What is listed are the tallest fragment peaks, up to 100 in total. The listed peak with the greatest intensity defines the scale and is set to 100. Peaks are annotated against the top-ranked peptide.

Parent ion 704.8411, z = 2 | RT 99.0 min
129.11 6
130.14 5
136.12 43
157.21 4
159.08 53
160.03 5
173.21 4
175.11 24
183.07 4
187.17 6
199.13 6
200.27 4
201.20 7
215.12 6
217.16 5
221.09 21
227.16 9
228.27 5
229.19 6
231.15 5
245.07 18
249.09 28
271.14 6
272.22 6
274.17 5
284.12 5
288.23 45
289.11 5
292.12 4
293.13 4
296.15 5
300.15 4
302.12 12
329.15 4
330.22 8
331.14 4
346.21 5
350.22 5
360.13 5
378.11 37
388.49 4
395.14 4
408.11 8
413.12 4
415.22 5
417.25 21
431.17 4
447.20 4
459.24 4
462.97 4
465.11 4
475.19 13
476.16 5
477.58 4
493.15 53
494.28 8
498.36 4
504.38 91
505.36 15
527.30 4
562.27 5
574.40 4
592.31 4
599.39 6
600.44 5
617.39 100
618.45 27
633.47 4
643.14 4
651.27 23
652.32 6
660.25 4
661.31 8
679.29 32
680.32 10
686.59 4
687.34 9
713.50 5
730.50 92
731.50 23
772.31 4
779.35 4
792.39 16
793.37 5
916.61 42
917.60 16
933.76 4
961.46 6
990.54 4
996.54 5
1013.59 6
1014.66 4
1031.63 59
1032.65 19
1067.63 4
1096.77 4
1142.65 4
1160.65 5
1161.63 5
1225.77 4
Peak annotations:
y1	175.11
y2	288.23
y3	417.25
y4	504.38
y5	617.39
y6	730.50
y7	916.61
y8	1031.63
y9	1160.65
b2	249.09
b3	378.11
b4	493.15
b5	679.29
b6	792.39
y1-H2O	157.21
y5-H2O	599.39
y6-NH3	713.50
y8-H2O	1013.59
y9-H2O	1142.65
b2-H2O	231.15
b3-H2O	360.13
b4-H2O	475.19
b5-H2O	661.31
a2	221.09
a3	350.22
a4	465.11
a5	651.27
immonium Y	136.12
immonium W	159.08
b4 M+1	494.28
y4 M+1	505.36
y5 M+1	618.45
b5 M+1	680.32
y6 M+1	731.50
b6 M+1	793.37
y7 M+1	917.60
y8-H2O M+1	1014.66
y8 M+1	1032.65
Peptide matches: {"[Formyl]-GYEDWLLSEIR": "fairly confident"}
Modified residues: formylation on the N-terminus
Calculated mass: 1407.6670 Da
Explained intensity: 75%
Bonds covered: 9 of 10

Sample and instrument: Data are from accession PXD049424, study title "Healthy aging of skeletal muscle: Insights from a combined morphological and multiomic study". Sample origin: Homo sapiens. Label-free proteomic profiling of healthy human skeletal muscle biopsies from two groups, to describe molecular differences in muscle under physiological conditions. The proteomes of the two groups were compared as part of a combined morphological, transcriptomic and proteomic study. The sample: material: skeletal muscle biopsy; clinical group: healthy (no neuromuscular disorder); extract: whole tissue protein lysate, tryptic digest. Digestion protease: trypsin. The peptide ions were fragmented by HCD; the mass spectrometer was Orbitrap Fusion Lumos. Fragment m/z values are accurate only to about 0.5.